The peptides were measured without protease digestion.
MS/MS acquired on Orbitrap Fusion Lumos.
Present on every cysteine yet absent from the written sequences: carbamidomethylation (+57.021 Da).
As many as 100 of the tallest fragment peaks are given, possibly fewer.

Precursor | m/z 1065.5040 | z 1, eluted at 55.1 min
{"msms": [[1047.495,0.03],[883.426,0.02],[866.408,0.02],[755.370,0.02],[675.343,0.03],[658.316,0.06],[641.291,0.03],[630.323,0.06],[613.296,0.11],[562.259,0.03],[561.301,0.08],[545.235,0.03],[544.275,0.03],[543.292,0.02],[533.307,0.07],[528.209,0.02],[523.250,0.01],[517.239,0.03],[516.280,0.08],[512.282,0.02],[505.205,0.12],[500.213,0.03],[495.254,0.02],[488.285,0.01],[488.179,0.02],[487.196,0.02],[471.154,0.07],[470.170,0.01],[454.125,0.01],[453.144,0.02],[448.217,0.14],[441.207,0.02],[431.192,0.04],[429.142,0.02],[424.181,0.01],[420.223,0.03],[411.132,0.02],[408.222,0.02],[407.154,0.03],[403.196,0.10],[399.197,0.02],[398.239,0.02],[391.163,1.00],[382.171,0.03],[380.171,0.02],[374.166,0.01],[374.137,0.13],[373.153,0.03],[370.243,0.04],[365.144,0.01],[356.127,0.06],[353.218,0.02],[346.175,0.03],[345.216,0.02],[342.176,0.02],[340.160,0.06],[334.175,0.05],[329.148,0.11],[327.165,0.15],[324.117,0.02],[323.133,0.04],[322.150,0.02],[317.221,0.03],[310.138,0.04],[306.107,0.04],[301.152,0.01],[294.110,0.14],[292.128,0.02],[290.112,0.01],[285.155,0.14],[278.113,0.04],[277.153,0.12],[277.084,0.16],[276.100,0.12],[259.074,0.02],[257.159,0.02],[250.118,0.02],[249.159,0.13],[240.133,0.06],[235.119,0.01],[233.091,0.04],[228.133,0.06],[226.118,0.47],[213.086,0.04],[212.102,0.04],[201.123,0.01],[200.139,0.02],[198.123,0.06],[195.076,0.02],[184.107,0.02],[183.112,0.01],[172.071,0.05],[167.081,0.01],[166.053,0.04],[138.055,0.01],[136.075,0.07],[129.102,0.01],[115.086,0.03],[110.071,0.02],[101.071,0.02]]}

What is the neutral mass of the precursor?
Subtract 1.00728 from the m/z and multiply the result by 1: 1064.497 Da.

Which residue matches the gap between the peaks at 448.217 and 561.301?
That is a gap of 113.084, so it matches leucine or isoleucine (L/I) (residue mass 113.084).

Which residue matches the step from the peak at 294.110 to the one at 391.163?
For a gap of 97.053, the match is proline (P), with residue mass 97.053.

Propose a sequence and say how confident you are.
YLGNINPQM[Oxidation] (confidence 99%)

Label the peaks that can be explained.
imm. Q (101.071), imm. Y (136.075), y1 (166.053), a2 (249.159), y2-H2O (276.100), b2 (277.153), internal LGN (285.155), y2 (294.110), y3-CH4SO (327.165), b3 (334.175), internal NPQ (340.160), internal NIN (342.176), y3-H2O (373.153), y3 (391.163), internal LGNI (398.239), internal GNIN (399.197), a4 (420.223), b4-NH3 (431.192), y4-CH4SO (441.207), b4 (448.217), y4-H2O (487.196), y4-NH3 (488.179), y4 (505.205), a5 (533.307), b5-H2O (543.292), b5-NH3 (544.275), b5 (561.301), b6-NH3 (658.316), b6 (675.343), b7-NH3 (755.370), b8-NH3 (883.426), prec-H2O (1047.495)

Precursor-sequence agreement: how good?
A theoretical m/z of 1065.5034 puts the error at +0.6 ppm.

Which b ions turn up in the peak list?
b2, b3, b4, b5 and b6.